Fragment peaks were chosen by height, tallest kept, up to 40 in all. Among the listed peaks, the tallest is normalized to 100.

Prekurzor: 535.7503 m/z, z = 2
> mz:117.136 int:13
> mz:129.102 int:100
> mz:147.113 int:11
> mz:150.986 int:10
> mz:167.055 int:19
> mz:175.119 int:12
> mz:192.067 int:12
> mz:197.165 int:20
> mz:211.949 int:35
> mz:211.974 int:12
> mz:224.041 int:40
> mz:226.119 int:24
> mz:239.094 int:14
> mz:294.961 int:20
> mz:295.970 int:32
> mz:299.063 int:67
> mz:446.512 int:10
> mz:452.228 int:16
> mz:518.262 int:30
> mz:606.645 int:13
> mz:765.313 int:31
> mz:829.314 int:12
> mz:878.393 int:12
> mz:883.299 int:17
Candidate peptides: {"KLM[Oxidation]DDNYR": "probable"}
PTMs: oxidation on M3
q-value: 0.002
Protein match: PTS system mannose-specific EIIBCA component (manP, O31645)
Taxon: Bacillus subtilis
Precursor neutral mass: 1069.486 Da
Interpreted peaks: [(175.119, "y1+"), (452.228, "y3+"), (829.314, "y6+"), (765.313, "y6-CH4SO+")]

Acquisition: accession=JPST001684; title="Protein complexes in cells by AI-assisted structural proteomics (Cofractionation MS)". Sample from Bacillus subtilis subsp. subtilis str. 168. The study maps protein–protein interactions in Bacillus subtilis by combining in-cell crosslinking MS, co-fractionation MS and AlphaFold-Multimer structure prediction. In this co-fractionation dataset, lysates of cells crosslinked in vivo with DSSO and of untreated cells (three replicates each) were separated by size exclusion chromatography and fractions analysed by label-free LC-MS/MS to compare co-elution profiles. Sample details: strain: 168. Digestion protease: trypsin. Spectra were acquired on Q Exactive.